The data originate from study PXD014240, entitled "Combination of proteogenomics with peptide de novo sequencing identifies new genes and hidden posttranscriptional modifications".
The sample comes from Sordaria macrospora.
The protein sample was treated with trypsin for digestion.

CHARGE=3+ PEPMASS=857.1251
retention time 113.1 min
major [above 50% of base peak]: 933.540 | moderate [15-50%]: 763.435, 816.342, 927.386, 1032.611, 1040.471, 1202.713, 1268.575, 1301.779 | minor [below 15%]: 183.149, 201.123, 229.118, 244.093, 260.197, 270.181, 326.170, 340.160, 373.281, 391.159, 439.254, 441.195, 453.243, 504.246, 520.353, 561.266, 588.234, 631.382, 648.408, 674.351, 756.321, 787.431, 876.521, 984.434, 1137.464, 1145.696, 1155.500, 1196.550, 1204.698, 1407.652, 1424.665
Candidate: VEPIDDM[Oxidation]PAGNIVGLVGIDQFLLK (confident)
Molecular formula: C116H189N27O36S
Precursor mass error: +1.0 ppm
Explained intensity: 80%
Protein: Elongation factor 2 (SMACR_00852, A0A8S9A7J5)
Location: 443-466
Residues whose order the peaks leave open: V1-E2, D5-M7, P8-A9, G10-N11, L23-K24
Ions assigned:
a2: 201.12
b2: 229.12
internal-DQ: 244.09
y2: 260.20
internal-IVG: 270.18
b3: 326.17
internal-PAGN: 340.16
y3: 373.28
internal-DQF: 391.16
b4: 439.25
internal-PIDD: 441.20
internal-PAGNI: 453.24
internal-IDQF: 504.25
y4: 520.35
internal-PIDDM[Oxidation]: 588.23
y5-NH3: 631.38
y5: 648.41
y6: 763.44
b7: 816.34
y7: 876.52
y8: 933.54
b9: 984.43
y9: 1032.61
y10: 1145.70
b11: 1155.50
y11: 1202.71
b12: 1268.58
y12: 1301.78
b14-NH3: 1407.65
b14: 1424.67